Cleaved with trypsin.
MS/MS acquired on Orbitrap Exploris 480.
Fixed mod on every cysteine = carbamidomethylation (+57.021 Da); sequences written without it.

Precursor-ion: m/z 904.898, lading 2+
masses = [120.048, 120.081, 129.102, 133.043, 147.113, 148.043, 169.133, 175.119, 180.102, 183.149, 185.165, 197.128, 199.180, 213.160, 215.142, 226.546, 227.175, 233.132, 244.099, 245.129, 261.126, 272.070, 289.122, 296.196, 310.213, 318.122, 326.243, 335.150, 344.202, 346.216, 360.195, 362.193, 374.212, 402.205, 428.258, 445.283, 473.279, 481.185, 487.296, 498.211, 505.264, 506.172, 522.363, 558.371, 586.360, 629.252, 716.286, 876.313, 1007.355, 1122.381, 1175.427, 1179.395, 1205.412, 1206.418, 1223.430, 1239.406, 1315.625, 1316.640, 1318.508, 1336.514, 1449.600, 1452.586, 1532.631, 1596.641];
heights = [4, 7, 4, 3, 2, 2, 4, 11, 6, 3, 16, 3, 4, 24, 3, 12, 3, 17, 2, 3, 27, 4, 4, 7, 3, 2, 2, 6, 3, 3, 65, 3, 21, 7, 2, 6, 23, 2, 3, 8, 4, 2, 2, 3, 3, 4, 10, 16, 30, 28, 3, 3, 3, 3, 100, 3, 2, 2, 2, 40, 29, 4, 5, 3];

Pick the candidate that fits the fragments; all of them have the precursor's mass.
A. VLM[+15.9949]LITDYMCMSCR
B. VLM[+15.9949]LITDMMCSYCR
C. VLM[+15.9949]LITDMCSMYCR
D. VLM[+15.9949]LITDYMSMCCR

Choice C (VLM[+15.9949]LITDMCSMYCR). Series b and y, matched ions: 12 for A, 14 for B, 16 for C and 12 for D.

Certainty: confident
Peak annotations: 175.119 -> y1; 335.150 -> y2; 498.211 -> y3; 629.252 -> y4; 716.286 -> y5; 876.313 -> y6; 1007.355 -> y7; 1122.381 -> y8; 1223.430 -> y9; 1336.514 -> y10; 1449.600 -> y11; 1596.641 -> y12; 213.160 -> b2; 360.195 -> b3; 473.279 -> b4; 586.360 -> b5; 318.122 -> y2-NH3; 481.185 -> y3-NH3; 1205.412 -> y9-H2O; 1318.508 -> y10-H2O; 1532.631 -> y12-CH4SO; 296.196 -> b3-CH4SO; 522.363 -> b5-CH4SO; 185.165 -> a2; 445.283 -> a4; 558.371 -> a5; 199.180 -> int. LI-CO; 227.175 -> int. LI; 233.132 -> int. LM[+15.9949]-CO; 261.126 -> int. LM[+15.9949]; 374.212 -> int. LM[+15.9949]L; 487.296 -> int. LM[+15.9949]LI; 133.043 -> C(cam) immonium; 1206.418 -> y9-H2O isotope